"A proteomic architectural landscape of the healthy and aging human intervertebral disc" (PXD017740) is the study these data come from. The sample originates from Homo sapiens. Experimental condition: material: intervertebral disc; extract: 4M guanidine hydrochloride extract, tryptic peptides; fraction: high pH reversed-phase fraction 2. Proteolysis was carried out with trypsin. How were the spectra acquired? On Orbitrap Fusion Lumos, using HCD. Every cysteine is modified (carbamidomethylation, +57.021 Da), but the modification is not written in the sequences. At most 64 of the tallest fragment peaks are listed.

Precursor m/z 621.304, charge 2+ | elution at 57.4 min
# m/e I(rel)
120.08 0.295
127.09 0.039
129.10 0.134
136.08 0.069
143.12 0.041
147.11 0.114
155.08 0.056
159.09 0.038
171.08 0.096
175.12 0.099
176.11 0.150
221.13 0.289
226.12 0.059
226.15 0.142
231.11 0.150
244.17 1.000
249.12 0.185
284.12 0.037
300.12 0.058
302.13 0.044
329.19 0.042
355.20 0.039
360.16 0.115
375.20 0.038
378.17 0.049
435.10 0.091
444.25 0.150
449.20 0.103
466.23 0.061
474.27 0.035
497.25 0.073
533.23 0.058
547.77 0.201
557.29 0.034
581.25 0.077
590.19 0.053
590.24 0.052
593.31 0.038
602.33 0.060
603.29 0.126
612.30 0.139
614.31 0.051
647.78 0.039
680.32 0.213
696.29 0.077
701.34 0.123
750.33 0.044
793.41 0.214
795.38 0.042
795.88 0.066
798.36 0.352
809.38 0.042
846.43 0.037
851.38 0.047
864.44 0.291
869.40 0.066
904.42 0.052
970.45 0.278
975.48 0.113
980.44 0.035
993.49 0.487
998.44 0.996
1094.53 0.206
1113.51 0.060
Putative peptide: FTEAIVDAEPK with a sodium ion in place of a proton (+21.982 Da) (unlocalised) (confidence 90%)
Taxon: Homo sapiens
Precursor neutral mass: 1240.593 Da
Fragment annotation: 147.11 is y1; 244.17 is y2; 444.25 is y4; 581.25 is y5; 680.32 is y6; 793.41 is y7; 864.44 is y8; 993.49 is y9; 497.25 is y9^2; 1094.53 is y10; 547.77 is y10^2; 249.12 is b2; 378.17 is b3; 449.20 is b4; 798.36 is b7; 869.40 is b8; 998.44 is b9; 129.10 is y1-H2O; 226.15 is y2-H2O; 355.20 is y3-H2O; 846.43 is y8-H2O; 975.48 is y9-H2O; 231.11 is b2-H2O; 360.16 is b3-H2O; 980.44 is b9-H2O; 221.13 is a2; 970.45 is a9; 612.30 is precursor-H2O^2; 284.12 is int TEA-H2O; 302.13 is int TEA; 120.08 is immonium F